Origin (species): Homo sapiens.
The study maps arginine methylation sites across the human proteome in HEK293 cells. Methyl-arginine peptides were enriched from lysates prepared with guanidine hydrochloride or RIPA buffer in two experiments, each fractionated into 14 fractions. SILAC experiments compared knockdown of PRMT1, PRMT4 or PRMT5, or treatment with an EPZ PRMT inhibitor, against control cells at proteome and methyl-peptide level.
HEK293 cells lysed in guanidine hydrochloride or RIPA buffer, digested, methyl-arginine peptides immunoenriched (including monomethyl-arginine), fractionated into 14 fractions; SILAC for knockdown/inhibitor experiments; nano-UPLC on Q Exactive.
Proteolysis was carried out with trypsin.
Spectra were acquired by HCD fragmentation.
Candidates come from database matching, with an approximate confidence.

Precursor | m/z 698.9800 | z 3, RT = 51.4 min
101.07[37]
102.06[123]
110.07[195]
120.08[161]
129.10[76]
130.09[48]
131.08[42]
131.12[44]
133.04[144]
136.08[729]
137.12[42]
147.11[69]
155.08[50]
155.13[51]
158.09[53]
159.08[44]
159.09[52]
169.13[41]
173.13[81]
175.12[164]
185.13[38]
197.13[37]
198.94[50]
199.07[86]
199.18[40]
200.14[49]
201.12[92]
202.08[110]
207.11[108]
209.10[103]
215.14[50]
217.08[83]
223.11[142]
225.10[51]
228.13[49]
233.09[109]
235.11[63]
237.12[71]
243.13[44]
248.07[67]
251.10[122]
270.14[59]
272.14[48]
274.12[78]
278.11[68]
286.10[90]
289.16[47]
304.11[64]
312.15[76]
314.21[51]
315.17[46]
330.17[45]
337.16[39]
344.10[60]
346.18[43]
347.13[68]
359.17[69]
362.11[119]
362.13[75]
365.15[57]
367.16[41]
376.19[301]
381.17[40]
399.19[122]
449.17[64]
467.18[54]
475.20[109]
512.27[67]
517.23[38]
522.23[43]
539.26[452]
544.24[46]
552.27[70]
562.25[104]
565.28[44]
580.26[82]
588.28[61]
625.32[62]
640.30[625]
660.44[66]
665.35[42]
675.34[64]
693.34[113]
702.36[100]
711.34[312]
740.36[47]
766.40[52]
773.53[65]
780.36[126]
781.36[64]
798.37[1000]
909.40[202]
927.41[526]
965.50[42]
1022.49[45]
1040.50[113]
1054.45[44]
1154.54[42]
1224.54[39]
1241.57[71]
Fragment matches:
y1	175.12
y2	289.16
y3	376.19
y4	539.26
y5	640.30
y6	711.34
y7	798.37
y8	927.41
y9	1040.50
y10	1154.54
y11	1241.57
b2	251.10
b4	467.18
b5	580.26
b6	693.34
b9	1054.45
y1-NH3	158.09
y2-NH3	272.14
y3-NH3	359.17
y4-NH3	522.23
y7-H2O	780.36
y8-H2O	909.40
y9-H2O	1022.49
y11-NH3	1224.54
b2-H2O	233.09
b3-H2O	362.13
b4-H2O	449.17
b5-H2O	562.25
b6-H2O	675.34
a2	223.11
a5	552.27
a6	665.35
int SA-CO	131.08
int SA	159.08
int SL-CO	173.13
int SE-H2O	199.07
int NL-CO	200.14
int SL	201.12
int SN	202.08
int LE-CO	215.14
int SE	217.08
int NL	228.13
int LE	243.13
int C[Carbamidomethyl]S	248.07
int LC[Carbamidomethyl]	274.12
int SES-H2O	286.10
int SES	304.11
int ESL-H2O	312.15
int SLL	314.21
int SNL	315.17
int ESL	330.17
int C[Carbamidomethyl]SN-H2O	344.10
int YSN-H2O	347.13
int C[Carbamidomethyl]SN	362.11
int YSN	365.15
int LC[Carbamidomethyl]SN	475.20
immonium E	102.06
immonium C(cam)	133.04
immonium Y	136.08
Likeliest peptide: YSESLLC[Carbamidomethyl]SNLESATYSNR with an M+1 precursor (moderate, 80%); or YSESLLC[Carbamidomethyl]SN[Deamidated]LESATYSNR (very low, 10%)
A deamidated peptide is hard to tell from a heavier isotope of the unmodified one.
Protein match: Mitochondrial import receptor subunit TOM34 (TOMM34, Q15785)